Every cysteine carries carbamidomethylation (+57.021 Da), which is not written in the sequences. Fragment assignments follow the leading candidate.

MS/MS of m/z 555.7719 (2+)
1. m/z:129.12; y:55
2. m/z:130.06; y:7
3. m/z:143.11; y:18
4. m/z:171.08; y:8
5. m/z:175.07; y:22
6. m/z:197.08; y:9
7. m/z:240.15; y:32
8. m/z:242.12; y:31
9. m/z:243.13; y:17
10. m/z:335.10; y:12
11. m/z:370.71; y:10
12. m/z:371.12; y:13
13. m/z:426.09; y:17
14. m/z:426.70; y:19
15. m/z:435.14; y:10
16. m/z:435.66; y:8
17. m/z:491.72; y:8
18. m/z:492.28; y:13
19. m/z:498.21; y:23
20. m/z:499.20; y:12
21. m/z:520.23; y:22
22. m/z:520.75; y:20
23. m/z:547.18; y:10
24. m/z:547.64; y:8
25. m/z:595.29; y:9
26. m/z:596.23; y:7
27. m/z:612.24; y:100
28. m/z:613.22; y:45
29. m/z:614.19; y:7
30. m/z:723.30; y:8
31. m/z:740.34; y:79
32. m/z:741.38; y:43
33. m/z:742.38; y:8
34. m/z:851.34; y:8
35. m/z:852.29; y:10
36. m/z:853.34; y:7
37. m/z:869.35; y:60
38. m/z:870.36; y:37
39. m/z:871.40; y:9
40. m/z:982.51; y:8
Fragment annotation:
  175.07 y1 +R
  335.10 y2 +C
  498.21 y3 +Y
  612.24 y4 +N
  740.34 y5 +K
  370.71 y5^2
  869.35 y6 +E
  435.14 y6^2
  982.51 y7 +L
  491.72 y7^2
  520.23 y8^2 +G
  129.12 b2 +AG
  242.12 b3 +L
  371.12 b4 +E
  723.30 y5-NH3
  851.34 y6-H2O
  852.29 y6-NH3
  595.29 b6-H2O
  741.38 y5 M+1
  870.36 y6 M+1
Proposed sequence: AGLEKNYCR
How sure: near certain, 99%
Also possible: -
PTMs: only the fixed ones; Chemical formula: C46H75N15O15S; Share of listed intensity explained: 67%; Backbone bonds with an ion: 8 of 8; From protein: Plasminogen (Plg, P20918); Position in protein: 524-532; Taxon: Mus musculus; Precursor neutral mass: 1109.529 Da

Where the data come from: The origin of the sample is Mus musculus. Protein cleavage by trypsin. Fragment tolerance: 0.5 m/z.